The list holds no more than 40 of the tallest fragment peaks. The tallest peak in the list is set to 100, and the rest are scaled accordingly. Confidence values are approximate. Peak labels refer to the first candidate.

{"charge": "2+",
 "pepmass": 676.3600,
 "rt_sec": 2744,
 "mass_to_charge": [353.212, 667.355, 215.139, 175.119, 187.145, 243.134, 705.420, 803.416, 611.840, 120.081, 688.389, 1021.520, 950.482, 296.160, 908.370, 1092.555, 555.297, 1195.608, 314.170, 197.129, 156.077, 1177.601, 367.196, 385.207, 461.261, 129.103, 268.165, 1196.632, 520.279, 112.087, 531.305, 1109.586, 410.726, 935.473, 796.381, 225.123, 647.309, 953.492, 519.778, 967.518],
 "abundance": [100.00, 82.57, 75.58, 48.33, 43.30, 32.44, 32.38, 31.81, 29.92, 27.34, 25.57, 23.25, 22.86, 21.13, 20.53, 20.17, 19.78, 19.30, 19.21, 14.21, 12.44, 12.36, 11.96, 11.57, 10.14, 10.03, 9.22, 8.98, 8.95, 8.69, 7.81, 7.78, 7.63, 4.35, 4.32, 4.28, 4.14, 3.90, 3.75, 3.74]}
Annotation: y1 at 175.119, y5 at 705.420, y5^2 at 353.212, y6^2 at 410.726, y7 at 967.518, y8^2 at 519.778, y9 at 1109.586, y9^2 at 555.297, y10^2 at 611.840, b2 at 243.134, b3 at 314.170, b4 at 385.207, b6 at 647.309, b10 at 1177.601, y3-NH3 at 461.261, y5-NH3 at 688.389, y6-NH3 at 803.416, y7-NH3 at 950.482, y8-NH3 at 1021.520, y9-NH3 at 1092.555, b2-H2O at 225.123, b3-H2O at 296.160, b4-H2O at 367.196, a2 at 215.139, p-H2O^2 at 667.355, NLFR internal at 531.305, Imm-R-NH3 at 112.087, Imm-F at 120.081
Sequence: ELAAFDNLFRR [firm]
Modified residues: none | Molecular formula: C61H94N18O17 | Calculated monoisotopic mass: 1350.7044 Da | Error: +0.7 ppm | Share of listed intensity explained: 82% | Backbone bonds with an ion: 7 of 10 | Source protein: Nyctalopin (NYX, Q9GZU5) | Position in protein: 158-168

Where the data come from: Source species: Homo sapiens. The protease here was trypsin. Fragmentation was carried out by HCD.